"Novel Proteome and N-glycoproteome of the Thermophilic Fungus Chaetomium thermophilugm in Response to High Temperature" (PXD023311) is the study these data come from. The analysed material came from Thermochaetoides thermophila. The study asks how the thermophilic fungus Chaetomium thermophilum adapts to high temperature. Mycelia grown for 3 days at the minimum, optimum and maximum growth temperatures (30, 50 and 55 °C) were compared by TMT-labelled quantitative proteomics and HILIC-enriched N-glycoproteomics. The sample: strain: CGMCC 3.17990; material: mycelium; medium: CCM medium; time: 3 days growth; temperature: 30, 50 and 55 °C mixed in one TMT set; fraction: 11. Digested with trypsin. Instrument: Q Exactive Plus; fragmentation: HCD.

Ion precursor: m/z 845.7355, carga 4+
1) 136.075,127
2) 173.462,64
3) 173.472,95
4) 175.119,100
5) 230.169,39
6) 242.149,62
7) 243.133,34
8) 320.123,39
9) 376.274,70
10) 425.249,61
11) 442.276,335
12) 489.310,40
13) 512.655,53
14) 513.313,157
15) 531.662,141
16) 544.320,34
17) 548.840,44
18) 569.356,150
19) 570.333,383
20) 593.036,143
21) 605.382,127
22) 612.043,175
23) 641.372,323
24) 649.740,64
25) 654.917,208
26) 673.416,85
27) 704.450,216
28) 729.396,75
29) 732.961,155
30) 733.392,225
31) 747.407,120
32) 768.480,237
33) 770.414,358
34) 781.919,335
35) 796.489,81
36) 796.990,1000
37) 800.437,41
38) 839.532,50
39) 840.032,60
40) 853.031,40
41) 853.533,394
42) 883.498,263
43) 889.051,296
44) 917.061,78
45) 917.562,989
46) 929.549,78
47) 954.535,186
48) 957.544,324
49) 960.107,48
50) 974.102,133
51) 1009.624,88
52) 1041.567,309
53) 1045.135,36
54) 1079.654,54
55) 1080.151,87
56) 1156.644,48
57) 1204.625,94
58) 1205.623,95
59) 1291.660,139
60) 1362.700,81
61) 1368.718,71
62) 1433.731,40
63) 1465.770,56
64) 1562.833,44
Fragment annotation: 175.119 y1 +R, 442.276 y4 +PAV, 513.313 y5 +A, 570.333 y6 +G, 641.372 y7 +A, 770.414 y8 +E, 883.498 y9 +L, 954.535 y10 +A, 1041.567 y11 +S, 1204.625 y12 +Y, 1291.660 y13 +S, 1362.700 y14 +A, 1433.731 y15 +A, 548.840 b6++, 605.382 b7++ +I, 654.917 b8++ +V, 704.450 b9++ +V, 732.961 b10++ +G, 768.480 b11++ +A, 796.990 b12++ +G, 853.533 b13++ +L, 889.051 b14++ +A, 917.562 b15++ +G, 974.102 b16++ +L, 1009.624 b17++ +A, 1045.135 b18++ +A, 425.249 y4-NH3, 1079.654 b6-NH3, 1080.151 b19-NH3++, 242.149 AGL internal, 243.133 LE internal, 136.075 immonium Y, 230.169 cleaved tag, 1205.623 y12 isotope
Possible identities:
1. [+229.1629]-SEK[+229.1629]PPVIVVGAGLAGLAASYSALEAGAPAVR	99%
PTMs: a TMT 6/10/11-plex tag on the N-terminus and a TMT 6/10/11-plex tag on K3
Formula: C147[13C]8H257N37[15N]2O44
Monoisotopic mass: 3378.9281 Da
Precursor mass error: -4.5 ppm
Protein: Fumarate reductase (CTHT_0047930, G0SAV6)
Taxon: Chaetomium thermophilum
Neutral mass: 3378.913 Da
Residues the ladder does not order: S1-V6, P28-V30